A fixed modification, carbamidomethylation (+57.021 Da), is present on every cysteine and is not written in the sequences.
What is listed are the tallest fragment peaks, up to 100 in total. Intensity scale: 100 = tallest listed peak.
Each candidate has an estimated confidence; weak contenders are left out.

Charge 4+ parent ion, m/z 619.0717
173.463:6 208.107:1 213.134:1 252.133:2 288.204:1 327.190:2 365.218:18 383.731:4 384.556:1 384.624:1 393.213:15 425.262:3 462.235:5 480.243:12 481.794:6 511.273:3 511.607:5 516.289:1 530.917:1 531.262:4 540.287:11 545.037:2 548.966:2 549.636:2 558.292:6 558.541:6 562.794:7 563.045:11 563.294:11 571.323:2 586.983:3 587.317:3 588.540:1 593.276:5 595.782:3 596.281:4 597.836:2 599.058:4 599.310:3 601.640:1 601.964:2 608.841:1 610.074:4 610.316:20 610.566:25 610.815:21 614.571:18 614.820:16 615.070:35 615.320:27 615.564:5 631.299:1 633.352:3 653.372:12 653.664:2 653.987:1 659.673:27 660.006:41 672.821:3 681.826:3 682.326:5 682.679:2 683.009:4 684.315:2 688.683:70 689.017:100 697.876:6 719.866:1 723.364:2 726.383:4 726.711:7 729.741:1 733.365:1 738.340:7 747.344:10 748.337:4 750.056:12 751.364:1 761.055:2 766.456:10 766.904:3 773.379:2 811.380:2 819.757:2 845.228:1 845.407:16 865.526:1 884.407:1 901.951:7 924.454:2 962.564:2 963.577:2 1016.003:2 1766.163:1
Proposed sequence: QPALSMSNLHEATMPVLLDHLR
Chance of being right: 99%
PTMs: none
Elemental formula: C107H177N31O32S2
Precursor mass error: -1.6 ppm
Protein: Protein FAM13C (Fam13c, Q9DBR2)
Protein's organism: Mus musculus
Neutral mass: 2472.258 Da
Fragment assignments: 288.204 = y2, 425.262 = y3, 213.134 = y3²⁺, 540.287 = y4, 653.372 = y5, 327.190 = y5²⁺, 766.456 = y6, 383.731 = y6²⁺, 865.526 = y7, 481.794 = y8²⁺, 597.836 = y10²⁺, 633.352 = y11²⁺, 697.876 = y12²⁺, 511.273 = y13³⁺, 548.966 = y14³⁺, 586.983 = y15³⁺, 659.673 = y17³⁺, 688.683 = y18³⁺, 726.383 = y19³⁺, 545.037 = y19⁴⁺, 750.056 = y20³⁺, 562.794 = y20⁴⁺, 208.107 = b2-H2O, 393.213 = b4-NH3, 480.243 = b5-NH3, 811.380 = b8-H2O, 924.454 = b9-H2O, 531.262 = b10-H2O²⁺, 595.782 = b11-H2O²⁺, 596.281 = b11-NH3²⁺, 631.299 = b12-H2O²⁺, 681.826 = b13-H2O²⁺, 747.344 = b14-H2O²⁺, 845.407 = b16-H2O²⁺, 901.951 = b17-H2O²⁺, 1016.003 = b19-H2O²⁺, 614.571 = precursor-H2O⁴⁺, 614.820 = precursor-NH3⁴⁺, 511.607 = y13³⁺+i, 563.045 = y20⁴⁺+i, 563.294 = y20⁴⁺+2i, 587.317 = y15³⁺+i, 615.070 = precursor-NH3⁴⁺+i, 615.320 = precursor-NH3⁴⁺+2i, 660.006 = y17³⁺+i, 689.017 = y18³⁺+i, 726.711 = y19³⁺+i

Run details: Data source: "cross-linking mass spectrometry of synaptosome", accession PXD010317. The sample was sourced from Mus musculus. Sample conditions: run type: fraction series; strain: C57BL/6; material: hippocampus; extract: synaptosome fraction; treatment: DSSO cross-linking; fraction: SCX fraction 17. enzyme=trypsin. Recorded with CID fragmentation (instrument: LTQ Orbitrap Elite).